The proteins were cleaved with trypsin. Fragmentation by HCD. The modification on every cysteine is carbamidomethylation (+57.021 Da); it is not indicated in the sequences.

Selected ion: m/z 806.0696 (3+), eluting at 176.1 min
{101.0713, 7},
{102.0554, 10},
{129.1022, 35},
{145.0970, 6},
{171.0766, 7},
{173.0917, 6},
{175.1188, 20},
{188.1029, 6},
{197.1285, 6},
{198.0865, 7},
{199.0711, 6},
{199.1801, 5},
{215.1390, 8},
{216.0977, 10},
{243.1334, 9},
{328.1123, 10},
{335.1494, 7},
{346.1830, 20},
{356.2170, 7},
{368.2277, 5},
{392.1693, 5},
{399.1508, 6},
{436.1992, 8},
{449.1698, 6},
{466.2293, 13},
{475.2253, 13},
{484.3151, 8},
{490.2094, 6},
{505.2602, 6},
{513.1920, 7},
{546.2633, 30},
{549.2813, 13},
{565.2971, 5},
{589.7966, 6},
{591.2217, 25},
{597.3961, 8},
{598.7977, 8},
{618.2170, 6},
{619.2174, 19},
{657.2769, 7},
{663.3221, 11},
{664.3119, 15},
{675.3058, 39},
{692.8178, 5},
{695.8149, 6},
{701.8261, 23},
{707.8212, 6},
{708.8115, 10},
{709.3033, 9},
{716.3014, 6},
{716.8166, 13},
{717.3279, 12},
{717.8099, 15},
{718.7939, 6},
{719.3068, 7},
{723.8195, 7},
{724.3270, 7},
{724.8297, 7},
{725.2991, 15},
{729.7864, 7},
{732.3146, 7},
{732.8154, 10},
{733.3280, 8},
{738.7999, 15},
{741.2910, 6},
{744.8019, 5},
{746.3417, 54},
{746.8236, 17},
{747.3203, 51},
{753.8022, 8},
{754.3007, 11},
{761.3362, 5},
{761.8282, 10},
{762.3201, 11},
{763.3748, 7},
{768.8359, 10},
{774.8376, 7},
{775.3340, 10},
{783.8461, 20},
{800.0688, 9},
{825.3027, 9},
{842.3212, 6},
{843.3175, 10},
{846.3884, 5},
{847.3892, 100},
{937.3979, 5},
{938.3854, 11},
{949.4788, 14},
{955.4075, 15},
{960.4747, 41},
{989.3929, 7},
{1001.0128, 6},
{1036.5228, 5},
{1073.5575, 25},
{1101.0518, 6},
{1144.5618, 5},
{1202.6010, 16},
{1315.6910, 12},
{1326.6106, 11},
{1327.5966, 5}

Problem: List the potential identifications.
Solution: QSEADNNTLKLELITAEAEGNR (99%)

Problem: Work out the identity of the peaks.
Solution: 175.1188: y1+ +R; 346.1830: y3+ +GN; 475.2253: y4+ +E; 546.2633: y5+ +A; 675.3058: y6+ +E; 746.3417: y7+ +A; 847.3892: y8+ +T; 960.4747: y9+ +I; 1073.5575: y10+ +L; 1202.6010: y11+ +E; 1315.6910: y12+ +L; 1001.0128: y18++; 1101.0518: y20++ +EA; 1144.5618: y21++ +S; 216.0977: b2+ +QS; 198.0865: b2-H2O+; 199.0711: b2-NH3+; 328.1123: b3-NH3+; 399.1508: b4-NH3+; 513.1920: b5-H2O+; 842.3212: b8-H2O+; 843.3175: b8-NH3+; 955.4075: b9-H2O+; 598.7977: b11-H2O++; 1326.6106: b12-NH3+; 663.3221: b12-H2O++; 101.0713: a1+; 188.1029: a2+; 800.0688: precursor-H2O+++; 145.0970: int. TA-CO; 173.0917: int. TA; 197.1285: int. TL-H2O; 215.1390: int. TL; 243.1334: int. LE; 356.2170: int. LEL; 484.3151: int. LKLE; 102.0554: imm(E)

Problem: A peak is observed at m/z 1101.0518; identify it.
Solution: Peak m/z 1101.0518 -> y20++: the last 20 residues (EADNNTLKLELITAEAEGNR), charge 2+.

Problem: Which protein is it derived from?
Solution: Testis-specific gene 10 protein (TSGA10, Q9BZW7), residues 433 to 454.

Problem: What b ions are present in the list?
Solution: b2.

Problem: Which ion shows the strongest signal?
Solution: The m/z 847.3892 peak is y8+, meaning the last 8 residues (TAEAEGNR), charge 1+.